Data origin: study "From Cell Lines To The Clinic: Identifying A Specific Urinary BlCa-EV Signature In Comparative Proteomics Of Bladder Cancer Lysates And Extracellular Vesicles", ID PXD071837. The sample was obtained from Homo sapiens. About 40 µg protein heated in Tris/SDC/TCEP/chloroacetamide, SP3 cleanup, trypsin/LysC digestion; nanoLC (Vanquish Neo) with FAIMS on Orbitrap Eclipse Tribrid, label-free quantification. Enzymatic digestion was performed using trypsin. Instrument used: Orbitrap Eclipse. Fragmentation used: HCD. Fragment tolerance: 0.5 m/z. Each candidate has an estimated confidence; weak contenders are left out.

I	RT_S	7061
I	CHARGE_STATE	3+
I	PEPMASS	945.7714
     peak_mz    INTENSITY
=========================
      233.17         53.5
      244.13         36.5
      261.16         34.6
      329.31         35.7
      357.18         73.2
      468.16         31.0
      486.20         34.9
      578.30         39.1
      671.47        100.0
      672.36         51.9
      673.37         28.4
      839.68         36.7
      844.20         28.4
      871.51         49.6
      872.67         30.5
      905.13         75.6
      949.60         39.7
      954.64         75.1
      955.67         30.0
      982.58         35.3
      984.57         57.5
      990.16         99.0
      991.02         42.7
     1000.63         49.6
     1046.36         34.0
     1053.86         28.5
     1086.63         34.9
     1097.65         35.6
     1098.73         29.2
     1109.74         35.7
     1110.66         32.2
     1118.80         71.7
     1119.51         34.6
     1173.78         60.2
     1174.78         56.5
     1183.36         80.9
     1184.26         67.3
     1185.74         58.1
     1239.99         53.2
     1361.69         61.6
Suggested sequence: IGGELEEQ[Deamidated]AVMLEDFSHELESTQSR, leaning, 75%
Measured neutral mass: 2834.292 Da
Fragment matches: 578.30 y5 | 949.60 y8 | 1086.63 y9 | 839.68 y14++ | 905.13 y15++ | 954.64 y16++ | 990.16 y17++ | 1183.36 y20++ | 1239.99 y21++ | 1361.69 y24++ | 357.18 b4